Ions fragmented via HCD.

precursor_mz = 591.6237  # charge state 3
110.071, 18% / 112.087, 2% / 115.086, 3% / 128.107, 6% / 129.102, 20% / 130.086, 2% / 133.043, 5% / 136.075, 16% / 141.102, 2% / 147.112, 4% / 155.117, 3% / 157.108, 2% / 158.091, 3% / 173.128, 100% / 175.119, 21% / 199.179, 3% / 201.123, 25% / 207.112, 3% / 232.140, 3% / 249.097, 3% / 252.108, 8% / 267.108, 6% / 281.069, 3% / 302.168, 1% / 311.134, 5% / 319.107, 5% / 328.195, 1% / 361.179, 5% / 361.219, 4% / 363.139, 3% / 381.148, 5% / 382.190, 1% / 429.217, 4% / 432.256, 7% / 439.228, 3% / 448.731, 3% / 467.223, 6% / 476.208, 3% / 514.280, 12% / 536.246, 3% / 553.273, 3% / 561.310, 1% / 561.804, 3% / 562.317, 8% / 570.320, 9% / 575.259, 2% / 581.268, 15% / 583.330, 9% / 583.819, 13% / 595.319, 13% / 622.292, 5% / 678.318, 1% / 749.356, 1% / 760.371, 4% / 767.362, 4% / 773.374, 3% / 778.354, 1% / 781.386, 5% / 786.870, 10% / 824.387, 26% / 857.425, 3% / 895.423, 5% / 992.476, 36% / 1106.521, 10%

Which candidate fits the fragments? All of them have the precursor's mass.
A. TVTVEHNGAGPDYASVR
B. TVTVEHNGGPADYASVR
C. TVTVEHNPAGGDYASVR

The answer is C. b and y ions with a match: 11 for A, 12 for B and 14 for C.

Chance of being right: 99%
Peak labels: [(110.071, "immonium H"), (112.087, "immonium R-NH3"), (136.075, "immonium Y"), (157.108, "y1-H2O"), (158.091, "y1-NH3"), (173.128, "a2"), (175.119, "y1"), (201.123, "b2"), (249.097, "int(EH-H2O)"), (252.108, "int(HN)"), (267.108, "int(EH)"), (302.168, "b3"), (361.219, "y3"), (363.139, "int(EHN-H2O)"), (381.148, "int(EHN)"), (382.190, "b7-H2O++"), (432.256, "y4"), (467.223, "int(TVEH)"), (595.319, "y5"), (622.292, "y12++"), (749.356, "y7-H2O"), (767.362, "y7"), (778.354, "y15-NH3++"), (781.386, "b7"), (786.870, "y15++"), (824.387, "y8"), (895.423, "y9"), (992.476, "y10"), (1106.521, "y11")]